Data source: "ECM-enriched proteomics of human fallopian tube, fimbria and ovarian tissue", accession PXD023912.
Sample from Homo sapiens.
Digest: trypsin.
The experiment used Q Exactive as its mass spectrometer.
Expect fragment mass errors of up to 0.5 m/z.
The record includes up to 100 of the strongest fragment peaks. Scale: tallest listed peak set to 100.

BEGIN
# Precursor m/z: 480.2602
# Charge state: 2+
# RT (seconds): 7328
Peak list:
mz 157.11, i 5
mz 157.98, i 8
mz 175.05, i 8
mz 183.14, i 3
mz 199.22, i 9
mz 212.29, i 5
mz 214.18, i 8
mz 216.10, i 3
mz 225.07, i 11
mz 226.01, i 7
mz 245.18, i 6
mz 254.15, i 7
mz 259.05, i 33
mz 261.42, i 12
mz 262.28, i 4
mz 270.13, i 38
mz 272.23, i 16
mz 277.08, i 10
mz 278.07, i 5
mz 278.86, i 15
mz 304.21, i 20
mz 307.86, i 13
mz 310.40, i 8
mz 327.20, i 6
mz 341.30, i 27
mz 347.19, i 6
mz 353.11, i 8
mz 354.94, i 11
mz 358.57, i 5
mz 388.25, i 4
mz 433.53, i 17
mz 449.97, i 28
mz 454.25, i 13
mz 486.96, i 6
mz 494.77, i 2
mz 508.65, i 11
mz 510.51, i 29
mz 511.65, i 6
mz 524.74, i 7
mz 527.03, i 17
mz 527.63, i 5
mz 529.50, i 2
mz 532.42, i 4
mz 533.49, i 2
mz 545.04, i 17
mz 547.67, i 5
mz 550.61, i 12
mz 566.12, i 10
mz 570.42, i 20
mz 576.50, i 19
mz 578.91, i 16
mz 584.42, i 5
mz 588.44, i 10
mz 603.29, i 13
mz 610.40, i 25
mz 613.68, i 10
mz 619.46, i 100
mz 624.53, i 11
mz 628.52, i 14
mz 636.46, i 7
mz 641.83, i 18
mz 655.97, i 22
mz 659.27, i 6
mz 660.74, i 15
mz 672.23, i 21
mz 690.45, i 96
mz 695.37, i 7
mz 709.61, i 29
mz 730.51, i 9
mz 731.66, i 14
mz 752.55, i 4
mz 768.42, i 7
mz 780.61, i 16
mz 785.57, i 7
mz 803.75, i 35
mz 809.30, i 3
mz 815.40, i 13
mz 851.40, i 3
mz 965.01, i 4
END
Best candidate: [Carbamyl]-LLASVEER
Chance of being right: 85%
Theoretical neutral mass: 958.5084 Da | Cleavages seen: 6 of 7 | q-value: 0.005 | Taxon: Homo sapiens
Assigned peaks:
y1: 175.05
y2: 304.21
y4: 532.42
y5: 619.46
y5++: 310.40
y6: 690.45
y7: 803.75
b2: 270.13
b3: 341.30